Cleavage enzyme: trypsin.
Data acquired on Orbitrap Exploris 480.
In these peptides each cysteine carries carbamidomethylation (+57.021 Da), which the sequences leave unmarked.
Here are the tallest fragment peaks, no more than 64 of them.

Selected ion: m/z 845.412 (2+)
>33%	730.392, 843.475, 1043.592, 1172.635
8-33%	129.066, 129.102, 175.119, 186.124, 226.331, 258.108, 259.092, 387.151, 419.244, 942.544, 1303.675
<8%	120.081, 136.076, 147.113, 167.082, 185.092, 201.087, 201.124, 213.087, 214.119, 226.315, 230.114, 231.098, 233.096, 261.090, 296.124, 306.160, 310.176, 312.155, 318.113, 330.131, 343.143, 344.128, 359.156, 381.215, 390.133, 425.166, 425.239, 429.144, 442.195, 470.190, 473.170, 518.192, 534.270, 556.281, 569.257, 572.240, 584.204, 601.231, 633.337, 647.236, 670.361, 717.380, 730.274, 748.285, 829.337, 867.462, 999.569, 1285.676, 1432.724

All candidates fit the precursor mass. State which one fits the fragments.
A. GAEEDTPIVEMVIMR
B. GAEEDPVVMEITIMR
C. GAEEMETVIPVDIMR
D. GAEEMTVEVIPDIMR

C
b and y ion matches: 8 for A, 8 for B, 18 for C and 12 for D.

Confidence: 99%
Peak labels:
b2: 129.066
y1: 175.119
AE internal: 201.087
TV internal: 201.124
ET-H2O internal: 213.087
a3: 230.114
ET internal: 231.098
EM-CO internal: 233.096
b3: 258.108
EE internal: 259.092
EM internal: 261.090
y2: 306.160
PVD internal: 312.155
AEE internal: 330.131
a4: 359.156
b4: 387.151
EEM internal: 390.133
y3: 419.244
IPVD internal: 425.239
b5: 518.192
y4: 534.270
PVDIM internal: 556.281
y5: 633.337
b6: 647.236
b7-H2O: 730.274
y6: 730.392
b7: 748.285
b8-H2O: 829.337
y7: 843.475
y8: 942.544
y9: 1043.592
y10: 1172.635
y11-H2O: 1285.676
y11: 1303.675
y12: 1432.724